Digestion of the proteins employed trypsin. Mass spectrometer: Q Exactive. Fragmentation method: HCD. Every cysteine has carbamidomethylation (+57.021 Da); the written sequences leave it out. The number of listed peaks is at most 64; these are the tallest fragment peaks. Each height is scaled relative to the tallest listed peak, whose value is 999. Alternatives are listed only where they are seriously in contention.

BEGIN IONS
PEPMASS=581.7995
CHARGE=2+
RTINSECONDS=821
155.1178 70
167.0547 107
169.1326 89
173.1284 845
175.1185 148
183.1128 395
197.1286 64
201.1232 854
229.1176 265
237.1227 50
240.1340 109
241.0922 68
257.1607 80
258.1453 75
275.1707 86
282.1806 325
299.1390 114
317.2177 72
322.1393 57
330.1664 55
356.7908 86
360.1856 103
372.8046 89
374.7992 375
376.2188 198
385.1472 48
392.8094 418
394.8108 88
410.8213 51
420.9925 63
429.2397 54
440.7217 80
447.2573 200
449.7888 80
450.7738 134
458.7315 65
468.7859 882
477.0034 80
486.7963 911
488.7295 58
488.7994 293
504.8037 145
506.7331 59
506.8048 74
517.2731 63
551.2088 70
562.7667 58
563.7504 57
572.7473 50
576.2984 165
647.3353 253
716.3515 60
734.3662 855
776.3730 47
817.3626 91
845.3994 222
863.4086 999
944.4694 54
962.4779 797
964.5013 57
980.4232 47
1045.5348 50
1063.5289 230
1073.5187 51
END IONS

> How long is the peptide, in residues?
Peptide length = 11 residues.

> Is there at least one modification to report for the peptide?
Negative.

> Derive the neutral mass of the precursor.
Result 1161.584 Da; calc: (m/z − 1.00728) × 2.

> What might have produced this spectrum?
VTVESAEATQK
Assignment confidence: 99%

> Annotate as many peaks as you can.
173.1284,a2
183.1128,b2-18
201.1232,b2
229.1176,internal-VE
257.1607,y2-18
258.1453,y2-17
275.1707,y2
282.1806,b3-18
330.1664,internal-TVE
376.2188,y3
447.2573,y4
576.2984,y5
647.3353,y6
716.3515,b7
734.3662,y7
845.3994,y8-18
863.4086,y8
944.4694,y9-18
962.4779,y9
1063.5289,y10

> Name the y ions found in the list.
y2, y3, y4, y5, y6, y7, y8, y9 and y10.

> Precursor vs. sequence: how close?
Taking 581.8011 as the calculated m/z, the error equals -2.8 ppm.

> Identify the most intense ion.
At m/z 863.4086 the ion is y8, which denotes the last 8 residues (ESAEATQK), charge 1+.

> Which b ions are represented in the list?
b2 and b7.